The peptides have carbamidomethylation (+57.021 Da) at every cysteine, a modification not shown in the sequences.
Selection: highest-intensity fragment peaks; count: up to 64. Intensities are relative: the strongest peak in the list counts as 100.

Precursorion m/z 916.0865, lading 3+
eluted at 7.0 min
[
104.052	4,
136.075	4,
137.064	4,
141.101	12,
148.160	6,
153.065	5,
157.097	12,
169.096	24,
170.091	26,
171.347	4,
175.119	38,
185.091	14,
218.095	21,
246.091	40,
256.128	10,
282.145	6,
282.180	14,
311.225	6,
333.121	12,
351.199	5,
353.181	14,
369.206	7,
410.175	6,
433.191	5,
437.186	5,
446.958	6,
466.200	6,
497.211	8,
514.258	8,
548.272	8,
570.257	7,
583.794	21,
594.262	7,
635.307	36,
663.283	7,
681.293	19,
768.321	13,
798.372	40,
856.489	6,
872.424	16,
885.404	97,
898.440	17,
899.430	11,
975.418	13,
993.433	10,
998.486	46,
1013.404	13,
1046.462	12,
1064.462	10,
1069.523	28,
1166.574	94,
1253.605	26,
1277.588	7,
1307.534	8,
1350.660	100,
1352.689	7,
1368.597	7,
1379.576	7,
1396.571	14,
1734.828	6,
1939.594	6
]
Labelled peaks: 175.119 is y1+, 548.272 is y6+, 635.307 is y7+, 798.372 is y8+, 885.404 is y9+, 998.486 is y10+, 1069.523 is y11+, 1166.574 is y12+, 583.794 is y12++, 1253.605 is y13+, 1350.660 is y14+, 246.091 is b2+, 333.121 is b3+, 1013.404 is b10+, 663.283 is b14++, 1396.571 is b15+, 1307.534 is b14-H2O+, 1379.576 is b15-NH3+, 218.095 is a2+, 1368.597 is a15+, 141.101 is internal PA-CO, 157.097 is internal SP-CO, 169.096 is internal PA, 185.091 is internal SP, 256.128 is internal SPA, 282.145 is internal PSP, 282.180 is internal PAL, 353.181 is internal APSP, 410.175 is internal SGHQ, 466.200 is internal PSSGH, 594.262 is internal PSSGHQ, 104.052 is M immonium, 136.075 is Y immonium
Top hit: NMSPSSGHQSPAGSAPSPALSYSSAGSAR
Match probability: 0.99
Could also be: -
Modified residues: none
Chemical formula: C112H176N36O43S
Calculated monoisotopic mass: 2745.2413 Da
Precursor error: -1.3 ppm
Cleavages seen: 14 of 28
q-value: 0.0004

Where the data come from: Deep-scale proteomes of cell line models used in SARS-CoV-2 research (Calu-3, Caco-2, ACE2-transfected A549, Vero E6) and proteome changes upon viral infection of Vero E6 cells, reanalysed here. The proteins were cleaved with trypsin. Data acquired on Orbitrap Fusion Lumos.